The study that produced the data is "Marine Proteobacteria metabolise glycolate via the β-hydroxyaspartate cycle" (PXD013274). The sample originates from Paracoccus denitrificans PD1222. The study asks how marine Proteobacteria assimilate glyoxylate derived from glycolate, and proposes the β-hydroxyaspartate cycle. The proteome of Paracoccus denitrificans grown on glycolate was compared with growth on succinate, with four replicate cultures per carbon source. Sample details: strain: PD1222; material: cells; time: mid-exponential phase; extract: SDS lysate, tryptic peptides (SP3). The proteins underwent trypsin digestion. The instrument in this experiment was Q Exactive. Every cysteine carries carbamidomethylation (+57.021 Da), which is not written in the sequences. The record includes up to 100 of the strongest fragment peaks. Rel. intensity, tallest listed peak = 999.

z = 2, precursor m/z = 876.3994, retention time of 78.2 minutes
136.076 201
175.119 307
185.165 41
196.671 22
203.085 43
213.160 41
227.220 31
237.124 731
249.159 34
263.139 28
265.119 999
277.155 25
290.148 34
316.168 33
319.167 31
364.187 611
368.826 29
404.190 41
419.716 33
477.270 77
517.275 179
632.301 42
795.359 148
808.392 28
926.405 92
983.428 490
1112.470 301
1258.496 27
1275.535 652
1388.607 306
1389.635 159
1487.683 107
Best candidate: TYVIYEGMYDINDR (firm, 99%)
PTMs: none; Elemental formula: C78H114N18O26S; Mass error: -1.7 ppm; Share of listed intensity explained: 94%; Taxon: Paracoccus denitrificans; Precursor neutral mass: 1750.784 Da; Order not fixed by the main ion series: T1-Y2
Marked peaks: 175.12 y1 | 290.15 y2 | 404.19 y3 | 517.28 y4 | 632.30 y5 | 795.36 y6 | 926.41 y7 | 983.43 y8 | 1112.47 y9 | 1275.54 y10 | 1388.61 y11 | 1487.68 y12 | 265.12 b2 | 364.19 b3 | 477.27 b4 | 1258.50 y10-NH3 | 808.39 b7-H2O | 237.12 a2 | 185.17 int. VI-CO | 213.16 int. VI | 249.16 int. IY-CO | 263.14 int. YV | 277.16 int. IY | 136.08 imm Y